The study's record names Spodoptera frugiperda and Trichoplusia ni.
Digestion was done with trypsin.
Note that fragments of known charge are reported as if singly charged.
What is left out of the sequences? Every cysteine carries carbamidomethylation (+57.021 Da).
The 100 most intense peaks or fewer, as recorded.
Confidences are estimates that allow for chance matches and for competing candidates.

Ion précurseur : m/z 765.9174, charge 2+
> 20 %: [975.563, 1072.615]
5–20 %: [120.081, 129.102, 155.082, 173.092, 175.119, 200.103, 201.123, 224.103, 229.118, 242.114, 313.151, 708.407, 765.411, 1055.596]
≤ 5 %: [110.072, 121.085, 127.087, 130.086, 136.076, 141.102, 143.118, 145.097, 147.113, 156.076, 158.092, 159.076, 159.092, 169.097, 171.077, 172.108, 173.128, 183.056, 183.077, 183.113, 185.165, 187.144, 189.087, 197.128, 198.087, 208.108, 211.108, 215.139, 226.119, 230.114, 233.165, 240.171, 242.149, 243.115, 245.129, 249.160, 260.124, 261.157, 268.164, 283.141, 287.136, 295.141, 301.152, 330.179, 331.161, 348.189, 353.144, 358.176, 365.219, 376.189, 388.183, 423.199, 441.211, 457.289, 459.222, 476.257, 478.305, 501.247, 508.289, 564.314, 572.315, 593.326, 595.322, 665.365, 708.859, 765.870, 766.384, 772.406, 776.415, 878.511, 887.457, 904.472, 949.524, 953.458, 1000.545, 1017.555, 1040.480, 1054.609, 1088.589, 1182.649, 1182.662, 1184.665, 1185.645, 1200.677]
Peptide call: ASTAQPPGILSYGLR
How sure: 0.99
Molecular formula: C68H111N19O21
Theoretical neutral mass: 1529.8202 Da
Precursor error: +0.0 ppm
Bond coverage: 10 of 14
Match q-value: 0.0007
Measured neutral mass: 1529.820 Da
Residues the ladder does not order: A1-S2, G8-I9, Y12-L14
Peak annotations:
175.119 → y1 +R
508.289 → y4 +YGL
595.322 → y5 +S
708.407 → y6 +L
878.511 → y8 +GI
975.563 → y9 +P
1072.615 → y10 +P
1200.677 → y11 +Q
159.076 → b2 +AS
260.124 → b3 +T
331.161 → b4 +A
459.222 → b5 +Q
158.092 → y1-NH3
1054.609 → y10-H2O
1055.596 → y10-NH3
1182.662 → y11-H2O
242.114 → b3-H2O
313.151 → b4-H2O
441.211 → b5-H2O
127.087 → int. PG-CO
145.097 → int. TA-CO
155.082 → int. PG
171.077 → int. ST-H2O
172.108 → int. AQ-CO
173.092 → int. TA
173.128 → int. LS-CO
183.113 → int. LS-H2O
189.087 → int. ST
200.103 → int. AQ
201.123 → int. LS
226.119 → int. QP
268.164 → int. PGI
283.141 → int. TAQ-H2O
301.152 → int. TAQ
365.219 → int. PPGI
388.183 → int. STAQ
478.305 → int. PPGIL
136.076 → Y immonium
243.115 → b3-H2O M+1